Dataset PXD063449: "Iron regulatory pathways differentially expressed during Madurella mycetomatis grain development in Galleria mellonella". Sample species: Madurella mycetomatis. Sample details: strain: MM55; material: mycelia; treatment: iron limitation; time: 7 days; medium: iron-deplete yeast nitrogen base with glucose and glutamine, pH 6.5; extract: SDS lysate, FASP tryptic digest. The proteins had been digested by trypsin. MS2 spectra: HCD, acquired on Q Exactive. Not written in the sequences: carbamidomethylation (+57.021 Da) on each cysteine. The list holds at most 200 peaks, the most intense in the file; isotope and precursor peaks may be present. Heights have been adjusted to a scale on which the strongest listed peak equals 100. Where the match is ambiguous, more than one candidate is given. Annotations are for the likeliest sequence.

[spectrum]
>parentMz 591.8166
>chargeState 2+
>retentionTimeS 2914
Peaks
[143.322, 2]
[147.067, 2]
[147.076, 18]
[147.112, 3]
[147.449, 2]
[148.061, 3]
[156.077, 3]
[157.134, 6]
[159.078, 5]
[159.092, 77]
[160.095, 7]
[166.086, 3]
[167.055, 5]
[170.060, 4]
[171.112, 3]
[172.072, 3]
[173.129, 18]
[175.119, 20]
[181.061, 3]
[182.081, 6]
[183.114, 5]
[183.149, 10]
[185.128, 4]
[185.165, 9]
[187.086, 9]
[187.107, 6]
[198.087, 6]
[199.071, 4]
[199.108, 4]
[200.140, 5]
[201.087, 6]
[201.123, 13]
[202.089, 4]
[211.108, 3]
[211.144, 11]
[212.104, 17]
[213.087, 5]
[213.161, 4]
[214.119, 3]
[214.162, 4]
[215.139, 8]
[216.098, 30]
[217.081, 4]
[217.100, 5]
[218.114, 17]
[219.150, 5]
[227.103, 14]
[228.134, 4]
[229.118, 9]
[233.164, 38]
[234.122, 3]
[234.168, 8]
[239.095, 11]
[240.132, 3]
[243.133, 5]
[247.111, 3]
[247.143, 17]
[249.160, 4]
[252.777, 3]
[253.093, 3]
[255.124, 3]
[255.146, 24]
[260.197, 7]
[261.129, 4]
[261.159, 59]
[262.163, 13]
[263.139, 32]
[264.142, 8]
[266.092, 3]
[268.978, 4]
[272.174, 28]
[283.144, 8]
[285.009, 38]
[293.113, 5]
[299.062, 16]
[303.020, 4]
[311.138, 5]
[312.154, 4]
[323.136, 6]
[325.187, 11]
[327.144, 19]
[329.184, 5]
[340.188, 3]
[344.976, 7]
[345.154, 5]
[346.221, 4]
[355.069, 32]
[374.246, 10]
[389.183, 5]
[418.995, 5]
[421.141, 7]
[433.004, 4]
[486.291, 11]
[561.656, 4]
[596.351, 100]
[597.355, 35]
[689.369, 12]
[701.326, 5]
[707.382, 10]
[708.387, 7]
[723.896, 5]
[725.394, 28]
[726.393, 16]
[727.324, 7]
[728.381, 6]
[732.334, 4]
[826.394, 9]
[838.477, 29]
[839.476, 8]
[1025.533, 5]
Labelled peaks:
175.119	y1
272.174	y2
596.351	y5
725.394	y6
838.477	y7
159.078	b2
345.154	b3
255.146	y2-NH3
707.382	y6-H2O
327.144	b3-H2O
325.187	PNI internal
340.188	LEP internal
159.092	immonium W
160.095	immonium W iso1
597.355	y5 iso1
708.387	y6-H2O iso1
726.393	y6 iso1
839.476	y7 iso1
Best match: GTWLEPNIPR
Probability correct: 0.99
Lower-ranked matches: none in contention
Mods: none; Share of listed intensity explained: 36%; Bond coverage: 6 of 9; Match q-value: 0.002; Protein: Uncharacterized protein (MMYC01_202365, A0A175W883); Protein positions: 60-69; Organism: Madurella mycetomatis; Cleavage: one end was not made by the enzyme; Stretches of unproven order: G1-T2, P6-I8